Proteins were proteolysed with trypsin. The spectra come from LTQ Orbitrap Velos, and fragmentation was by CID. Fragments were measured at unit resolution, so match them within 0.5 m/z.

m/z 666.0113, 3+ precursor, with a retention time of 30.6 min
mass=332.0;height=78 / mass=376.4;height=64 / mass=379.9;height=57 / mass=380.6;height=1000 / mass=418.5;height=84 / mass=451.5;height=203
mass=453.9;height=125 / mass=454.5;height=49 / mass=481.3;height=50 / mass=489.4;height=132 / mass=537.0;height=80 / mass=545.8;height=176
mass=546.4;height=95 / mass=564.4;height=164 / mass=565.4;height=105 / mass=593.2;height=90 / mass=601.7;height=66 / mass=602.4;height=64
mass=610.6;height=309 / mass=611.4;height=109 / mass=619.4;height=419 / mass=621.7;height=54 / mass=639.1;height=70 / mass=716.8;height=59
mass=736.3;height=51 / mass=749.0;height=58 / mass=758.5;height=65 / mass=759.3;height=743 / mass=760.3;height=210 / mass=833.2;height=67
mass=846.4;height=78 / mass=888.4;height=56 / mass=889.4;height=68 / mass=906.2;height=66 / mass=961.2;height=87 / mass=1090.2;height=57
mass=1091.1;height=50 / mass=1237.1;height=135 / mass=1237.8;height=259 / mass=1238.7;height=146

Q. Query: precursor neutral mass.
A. 1995.012 Da, i.e. (m/z − 1.00728) × 3.

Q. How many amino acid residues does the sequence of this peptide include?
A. 12 residues.

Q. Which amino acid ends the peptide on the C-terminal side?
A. Lysine, K.

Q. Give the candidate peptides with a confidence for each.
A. [+304.2054]-AIDDNQEM[+15.9949]PPNK[+304.2054]
Match probability: 99%
Other contenders: none found

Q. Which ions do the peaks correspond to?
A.
m/z 376.4: b1
m/z 380.6: y4^2
m/z 451.5: y1
m/z 453.9: y5^2
m/z 481.3: b6^2
m/z 489.4: b2
m/z 545.8: b7^2
m/z 610.6: b8-H2O^2
m/z 619.4: b8^2
m/z 759.3: y4
m/z 760.3: y4+i
m/z 833.2: b5
m/z 888.4: y5-H2O
m/z 889.4: y5-NH3